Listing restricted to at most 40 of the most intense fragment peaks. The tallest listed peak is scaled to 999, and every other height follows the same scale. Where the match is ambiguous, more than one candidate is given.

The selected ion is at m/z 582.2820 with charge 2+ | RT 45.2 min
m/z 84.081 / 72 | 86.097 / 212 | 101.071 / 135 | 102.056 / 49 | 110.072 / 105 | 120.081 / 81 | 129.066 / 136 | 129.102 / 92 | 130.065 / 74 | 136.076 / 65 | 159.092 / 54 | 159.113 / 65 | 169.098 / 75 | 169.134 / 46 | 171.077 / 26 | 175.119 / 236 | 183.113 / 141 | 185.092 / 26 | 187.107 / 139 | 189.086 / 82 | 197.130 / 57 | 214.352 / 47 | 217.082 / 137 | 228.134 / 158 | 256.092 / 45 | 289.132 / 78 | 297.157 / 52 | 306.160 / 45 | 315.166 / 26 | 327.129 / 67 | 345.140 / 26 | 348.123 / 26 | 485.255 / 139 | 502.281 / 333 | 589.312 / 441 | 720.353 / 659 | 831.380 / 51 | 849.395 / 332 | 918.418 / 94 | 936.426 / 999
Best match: GAVSEMSPVMR (confidence 99%)
Modified residues: none
Calculated mass: 1162.5475 Da
Intensity explained: 81%
Bonds covered: 8 of 10
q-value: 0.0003
Protein match: VWFD domain-containing protein (DPMN_105036, A0A9D4H8U5)
Fragment assignments:
m/z 84.081 / 72 (none) | 86.097 / 212 (none) | 101.071 / 135 (a2) | 102.056 / 49 (E immonium) | 110.072 / 105 (none) | 120.081 / 81 (none) | 129.066 / 136 (b2) | 129.102 / 92 (none) | 130.065 / 74 (none) | 136.076 / 65 (none) | 159.092 / 54 (none) | 159.113 / 65 (int VS-CO) | 169.098 / 75 (int VS-H2O) | 169.134 / 46 (int PV-CO) | 171.077 / 26 (none) | 175.119 / 236 (y1) | 183.113 / 141 (none) | 185.092 / 26 (int SP) | 187.107 / 139 (int VS) | 189.086 / 82 (int SE-CO) | 197.130 / 57 (int PV) | 214.352 / 47 (none) | 217.082 / 137 (int SE) | 228.134 / 158 (b3) | 256.092 / 45 (none) | 289.132 / 78 (y2-NH3) | 297.157 / 52 (b4-H2O) | 306.160 / 45 (y2) | 315.166 / 26 (b4) | 327.129 / 67 (none) | 345.140 / 26 (none) | 348.123 / 26 (int SEM) | 485.255 / 139 (y4-NH3) | 502.281 / 333 (y4) | 589.312 / 441 (y5) | 720.353 / 659 (y6) | 831.380 / 51 (y7-H2O) | 849.395 / 332 (y7) | 918.418 / 94 (y8-H2O) | 936.426 / 999 (y8)

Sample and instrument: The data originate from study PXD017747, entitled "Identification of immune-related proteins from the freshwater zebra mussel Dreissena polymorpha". The specimen is from Dreissena polymorpha. Protein cleavage by trypsin. Recorded on Q Exactive HF.